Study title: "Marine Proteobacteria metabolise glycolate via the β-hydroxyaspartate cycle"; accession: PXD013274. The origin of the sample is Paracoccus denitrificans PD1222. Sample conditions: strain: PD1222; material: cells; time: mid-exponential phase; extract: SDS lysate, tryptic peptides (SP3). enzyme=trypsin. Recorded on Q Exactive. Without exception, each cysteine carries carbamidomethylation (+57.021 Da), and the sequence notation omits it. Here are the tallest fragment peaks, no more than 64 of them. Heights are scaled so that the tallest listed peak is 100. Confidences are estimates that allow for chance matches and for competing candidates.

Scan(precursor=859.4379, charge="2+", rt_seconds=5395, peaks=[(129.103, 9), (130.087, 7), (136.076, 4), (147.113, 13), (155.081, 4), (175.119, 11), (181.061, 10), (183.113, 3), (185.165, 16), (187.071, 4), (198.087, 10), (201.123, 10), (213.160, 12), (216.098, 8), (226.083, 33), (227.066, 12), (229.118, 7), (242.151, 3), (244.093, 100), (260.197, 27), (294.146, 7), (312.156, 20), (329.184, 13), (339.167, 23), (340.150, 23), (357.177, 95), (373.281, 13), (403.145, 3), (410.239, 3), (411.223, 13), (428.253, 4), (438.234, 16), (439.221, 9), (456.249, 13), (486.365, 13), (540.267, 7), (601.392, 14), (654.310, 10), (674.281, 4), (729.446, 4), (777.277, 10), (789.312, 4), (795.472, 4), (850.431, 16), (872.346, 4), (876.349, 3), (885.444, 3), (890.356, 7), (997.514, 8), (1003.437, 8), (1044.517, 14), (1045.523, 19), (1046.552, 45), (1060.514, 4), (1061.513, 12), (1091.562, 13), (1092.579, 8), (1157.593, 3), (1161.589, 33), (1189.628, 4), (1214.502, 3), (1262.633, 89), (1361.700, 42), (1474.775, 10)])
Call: QDIVTDGEMQDLILK
Match confidence: 99%
Modified residues: none | Formula: C73H124N18O27S | Precursor error: +0.5 ppm | Explained intensity: 78% | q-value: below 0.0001 | Protein: Aspartyl/glutamyl-tRNA(Asn/Gln) amidotransferase subunit C (gatC, A1AZJ3) | Order not shown by the fragments: Q1-D2, G7-M9
Matched peaks: 147.11 = y1 | 260.20 = y2 | 373.28 = y3 | 486.37 = y4 | 601.39 = y5 | 729.45 = y6 | 1046.55 = y9 | 1161.59 = y10 | 1262.63 = y11 | 1361.70 = y12 | 1474.78 = y13 | 244.09 = b2 | 357.18 = b3 | 456.25 = b4 | 129.10 = y1-H2O | 130.09 = y1-NH3 | 226.08 = b2-H2O | 227.07 = b2-NH3 | 339.17 = b3-H2O | 340.15 = b3-NH3 | 438.23 = b4-H2O | 439.22 = b4-NH3 | 540.27 = b5-NH3 | 654.31 = b6-H2O | 1214.50 = b11-H2O | 216.10 = a2 | 329.18 = a3 | 428.25 = a4 | 850.43 = precursor-H2O++ | 183.11 = internal VT-H2O | 185.17 = internal IV-CO | 187.07 = internal GE | 201.12 = internal VT | 213.16 = internal IV | 229.12 = internal DI | 403.15 = internal TDGE